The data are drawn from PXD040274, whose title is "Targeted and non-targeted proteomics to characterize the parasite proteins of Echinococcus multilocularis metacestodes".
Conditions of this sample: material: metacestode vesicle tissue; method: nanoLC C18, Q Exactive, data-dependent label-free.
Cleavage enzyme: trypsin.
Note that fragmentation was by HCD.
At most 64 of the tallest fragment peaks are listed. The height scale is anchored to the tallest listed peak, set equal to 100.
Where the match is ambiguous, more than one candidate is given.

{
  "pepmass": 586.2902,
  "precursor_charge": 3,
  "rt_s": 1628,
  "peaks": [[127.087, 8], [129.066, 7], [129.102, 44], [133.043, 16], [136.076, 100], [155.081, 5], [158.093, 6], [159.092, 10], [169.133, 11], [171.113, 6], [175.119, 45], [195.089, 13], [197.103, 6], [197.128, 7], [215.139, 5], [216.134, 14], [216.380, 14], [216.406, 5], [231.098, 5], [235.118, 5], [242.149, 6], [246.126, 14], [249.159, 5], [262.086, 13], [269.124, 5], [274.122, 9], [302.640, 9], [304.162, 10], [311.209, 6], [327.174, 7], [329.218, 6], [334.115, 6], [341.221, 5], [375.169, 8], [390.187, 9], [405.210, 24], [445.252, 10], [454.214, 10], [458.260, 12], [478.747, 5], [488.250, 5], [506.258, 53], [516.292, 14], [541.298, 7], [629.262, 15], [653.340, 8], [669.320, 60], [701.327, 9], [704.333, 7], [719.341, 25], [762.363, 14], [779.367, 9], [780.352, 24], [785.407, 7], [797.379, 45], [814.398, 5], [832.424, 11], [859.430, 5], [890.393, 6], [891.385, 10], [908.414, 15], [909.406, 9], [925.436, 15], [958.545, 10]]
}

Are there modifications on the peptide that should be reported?
Yes, it carries carbamidomethylation on C6.

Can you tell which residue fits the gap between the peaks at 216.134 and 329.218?
Difference 113.084, in line with leucine or isoleucine (L/I) (residue mass 113.084).

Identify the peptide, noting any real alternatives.
SKLETC[Carbamidomethyl]LQQYTTER
Probability correct: 99%
Close rivals: none in contention

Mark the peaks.
133.043	immonium C(cam)
136.076	immonium Y
158.093	y1-NH3
175.119	y1
216.134	b2
231.098	internal ET
242.149	internal LQ
246.126	internal C[Carbamidomethyl]L-CO
262.086	internal TC[Carbamidomethyl]
274.122	internal C[Carbamidomethyl]L
304.162	y2
311.209	b3-H2O
329.218	b3
375.169	internal TC[Carbamidomethyl]L
390.187	y6-H2O++
405.210	y3
454.214	y7-H2O++
458.260	b4
488.250	y4-H2O
506.258	y4
541.298	b5-H2O
669.320	y5
701.327	b6-H2O
719.341	b6
762.363	y12-H2O++
779.367	y6-H2O
780.352	y6-NH3
797.379	y6
832.424	b7
908.414	y7-NH3
925.436	y7

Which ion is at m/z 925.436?
m/z 925.436: y7, the last 7 residues (QQYTTER), charge 1+.